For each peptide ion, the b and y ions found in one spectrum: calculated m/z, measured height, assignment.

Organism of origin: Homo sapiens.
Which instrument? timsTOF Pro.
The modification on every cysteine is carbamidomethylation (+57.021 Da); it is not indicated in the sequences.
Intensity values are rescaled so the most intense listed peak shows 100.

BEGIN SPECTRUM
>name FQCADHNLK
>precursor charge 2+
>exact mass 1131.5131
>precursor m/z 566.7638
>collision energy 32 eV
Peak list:
260.197 54 "y2"
374.240 56 "y3"
507.202 5 "b4"
511.299 43 "y4"
622.229 13 "b5"
697.363 38 "y6"
857.393 100 "y7"
873.331 33 "b7"
END SPECTRUM

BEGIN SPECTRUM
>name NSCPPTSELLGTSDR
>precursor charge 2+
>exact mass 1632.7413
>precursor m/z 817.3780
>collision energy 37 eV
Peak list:
362.113 100 "b3"
459.166 25 "b4"
478.226 15 "y4"
535.247 39 "y5"
556.218 21 "b5"
648.331 30 "y6"
744.298 22 "b7"
761.415 62 "y7"
873.341 25 "b8"
890.458 10 "y8"
977.490 32 "y9"
986.425 13 "b9"
1078.537 19 "y10"
1099.509 21 "b10"
1156.530 24 "b11"
1175.590 25 "y11"
1257.578 11 "b12"
1272.643 14 "y12"
END SPECTRUM

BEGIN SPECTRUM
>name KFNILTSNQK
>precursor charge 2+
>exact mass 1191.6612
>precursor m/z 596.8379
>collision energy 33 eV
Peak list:
275.171 74 "y2"
503.298 56 "b4"
577.294 90 "y5"
616.382 59 "b5"
690.378 100 "y6"
803.462 95 "y7"
804.461 64 "b7"
917.505 9 "y8"
1064.573 37 "y9"
END SPECTRUM